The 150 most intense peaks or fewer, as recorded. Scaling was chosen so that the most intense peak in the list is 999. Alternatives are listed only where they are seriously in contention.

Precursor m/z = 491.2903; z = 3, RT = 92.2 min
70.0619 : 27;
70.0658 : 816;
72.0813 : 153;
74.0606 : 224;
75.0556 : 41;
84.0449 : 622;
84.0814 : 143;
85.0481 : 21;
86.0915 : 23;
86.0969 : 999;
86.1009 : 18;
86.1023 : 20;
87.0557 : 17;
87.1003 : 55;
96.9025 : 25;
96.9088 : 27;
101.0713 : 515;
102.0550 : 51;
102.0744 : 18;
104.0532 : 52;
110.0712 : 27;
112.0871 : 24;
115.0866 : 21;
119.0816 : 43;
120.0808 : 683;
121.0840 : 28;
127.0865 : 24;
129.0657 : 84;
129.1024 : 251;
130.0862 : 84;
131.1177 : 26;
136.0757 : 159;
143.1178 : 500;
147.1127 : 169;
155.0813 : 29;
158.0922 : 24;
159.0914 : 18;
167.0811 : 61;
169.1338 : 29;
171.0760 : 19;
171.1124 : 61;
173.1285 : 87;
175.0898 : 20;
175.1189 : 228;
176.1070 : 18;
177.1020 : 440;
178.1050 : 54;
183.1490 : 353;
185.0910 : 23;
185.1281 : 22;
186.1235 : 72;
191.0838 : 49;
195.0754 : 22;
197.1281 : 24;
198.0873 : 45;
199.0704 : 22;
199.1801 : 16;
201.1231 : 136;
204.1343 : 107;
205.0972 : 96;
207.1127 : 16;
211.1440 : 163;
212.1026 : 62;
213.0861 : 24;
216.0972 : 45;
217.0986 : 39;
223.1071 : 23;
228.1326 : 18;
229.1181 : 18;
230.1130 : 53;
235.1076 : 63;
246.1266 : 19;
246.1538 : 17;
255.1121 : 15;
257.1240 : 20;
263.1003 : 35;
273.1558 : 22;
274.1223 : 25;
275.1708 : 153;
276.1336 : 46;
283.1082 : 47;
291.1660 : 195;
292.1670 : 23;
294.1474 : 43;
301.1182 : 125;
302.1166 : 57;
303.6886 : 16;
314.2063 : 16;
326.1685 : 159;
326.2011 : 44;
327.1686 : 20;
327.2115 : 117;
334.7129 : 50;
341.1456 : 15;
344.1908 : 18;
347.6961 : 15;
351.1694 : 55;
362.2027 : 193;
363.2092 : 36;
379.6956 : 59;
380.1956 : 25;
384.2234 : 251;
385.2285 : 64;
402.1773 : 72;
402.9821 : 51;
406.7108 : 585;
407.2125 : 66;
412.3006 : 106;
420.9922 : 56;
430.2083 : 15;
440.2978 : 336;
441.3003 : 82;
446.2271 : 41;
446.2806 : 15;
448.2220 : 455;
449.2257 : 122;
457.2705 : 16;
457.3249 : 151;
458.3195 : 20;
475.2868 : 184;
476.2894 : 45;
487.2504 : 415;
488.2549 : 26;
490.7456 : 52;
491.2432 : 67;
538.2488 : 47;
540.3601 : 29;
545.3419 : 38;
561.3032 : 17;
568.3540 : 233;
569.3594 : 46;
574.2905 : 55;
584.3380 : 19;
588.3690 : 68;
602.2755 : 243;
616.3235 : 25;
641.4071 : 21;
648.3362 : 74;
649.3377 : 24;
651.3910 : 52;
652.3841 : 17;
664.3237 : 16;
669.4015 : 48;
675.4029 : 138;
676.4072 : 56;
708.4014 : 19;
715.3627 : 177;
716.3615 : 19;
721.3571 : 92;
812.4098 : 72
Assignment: RLGLQTQSLIASGK
Confidence: 0.99
Alternatives: none
Mods: none; Precursor error: -1.9 ppm; Explained intensity: 36%; Observed mass: 1470.849 Da; Order not fixed by the main ion series: R1-G3
Peaks accounted for: 147.1127 -> y1 | 74.0606 -> y1²⁺ | 204.1343 -> y2 | 291.1660 -> y3 | 362.2027 -> y4 | 475.2868 -> y5 | 588.3690 -> y6 | 675.4029 -> y7 | 327.2115 -> b3 | 440.2978 -> b4 | 568.3540 -> b5 | 669.4015 -> b6 | 129.1024 -> y1-H2O | 130.0862 -> y1-NH3 | 186.1235 -> y2-H2O | 273.1558 -> y3-H2O | 344.1908 -> y4-H2O | 127.0865 -> b2-NH3²⁺ | 651.3910 -> b6-H2O | 326.2011 -> b6-H2O²⁺ | 412.3006 -> a4 | 540.3601 -> a5 | 641.4071 -> a6 | 198.0873 -> int(ASG-H2O) | 216.0972 -> int(ASG) | 314.2063 -> int(SLI) | 84.0449 -> imm. Q-NH3 | 84.0814 -> imm. K-NH3 | 86.0969 -> imm. L/I | 101.0713 -> imm. Q | 112.0871 -> imm. R-NH3 | 85.0481 -> imm. Q-NH3+i | 102.0744 -> imm. Q+i | 292.1670 -> y3+i | 363.2092 -> y4+i | 441.3003 -> b4+i | 476.2894 -> y5+i | 569.3594 -> b5+i | 676.4072 -> y7+i
Apparently also in the isolation window: GIPLDPDGAK, charge 2, m/z 491.76; its peaks: 171.1124 -> b2 | 275.1708 -> y3 | 487.2504 -> y5 | 602.2755 -> y6 | 715.3627 -> y7 | 812.4098 -> y8

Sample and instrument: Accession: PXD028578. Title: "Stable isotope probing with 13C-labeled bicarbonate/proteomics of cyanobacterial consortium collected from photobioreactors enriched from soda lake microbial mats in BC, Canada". The sample: organism: cyanobacterial consortium (Candidatus Phormidium alkaliphilum with heterotrophic bacteria); material: cell pellet; treatment: 13C-bicarbonate (2% 13C); setting: stirred photobioreactor, 16:8 h light:dark. Protein cleavage by trypsin. Precursors were fragmented using HCD; instrument: Q Exactive.